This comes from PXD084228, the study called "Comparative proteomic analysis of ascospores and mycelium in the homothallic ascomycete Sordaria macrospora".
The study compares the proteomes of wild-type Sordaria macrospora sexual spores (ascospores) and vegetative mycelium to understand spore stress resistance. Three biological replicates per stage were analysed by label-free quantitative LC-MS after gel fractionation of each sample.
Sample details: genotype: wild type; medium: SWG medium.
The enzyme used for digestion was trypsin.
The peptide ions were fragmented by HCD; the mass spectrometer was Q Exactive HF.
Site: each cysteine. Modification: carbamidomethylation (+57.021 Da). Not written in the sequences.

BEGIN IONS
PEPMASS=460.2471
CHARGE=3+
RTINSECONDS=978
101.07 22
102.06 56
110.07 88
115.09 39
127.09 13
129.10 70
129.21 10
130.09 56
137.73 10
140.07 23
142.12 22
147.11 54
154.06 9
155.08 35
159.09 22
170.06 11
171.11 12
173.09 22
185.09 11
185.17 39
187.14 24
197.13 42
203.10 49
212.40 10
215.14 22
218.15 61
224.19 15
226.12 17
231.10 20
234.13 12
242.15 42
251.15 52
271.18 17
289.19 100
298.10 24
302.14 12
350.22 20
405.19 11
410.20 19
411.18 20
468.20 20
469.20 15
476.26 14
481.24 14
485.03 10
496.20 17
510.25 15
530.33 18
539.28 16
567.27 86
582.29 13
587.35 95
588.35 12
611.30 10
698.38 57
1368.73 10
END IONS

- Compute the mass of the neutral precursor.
  Take the m/z, subtract 1.00728, multiply what remains by 3, and you get 1377.719 Da.

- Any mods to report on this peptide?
  Negative.

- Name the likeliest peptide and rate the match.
    VLHCGPQGAGLAAK: 0.99

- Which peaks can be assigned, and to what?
  - 147.11: y1
- 218.15: y2
- 289.19: y3
- 530.33: y6
- 587.35: y7
- 350.22: b3
- 510.25: b4
- 567.27: b5
- 129.10: y1-H2O
- 130.09: y1-NH3
- 271.18: y3-H2O
- 698.38: y8-NH3
- 185.17: a2
- 539.28: a5
- 127.09: internal GP-CO
- 155.08: internal GP
- 171.11: internal GL
- 226.12: internal PQ
- 242.15: internal AGL
- 251.15: internal LH
- 298.10: internal HC
- 411.18: internal LHC
- 468.20: internal LHCG
- 101.07: imm(Q)
- 110.07: imm(H)

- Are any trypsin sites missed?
  Zero missed sites.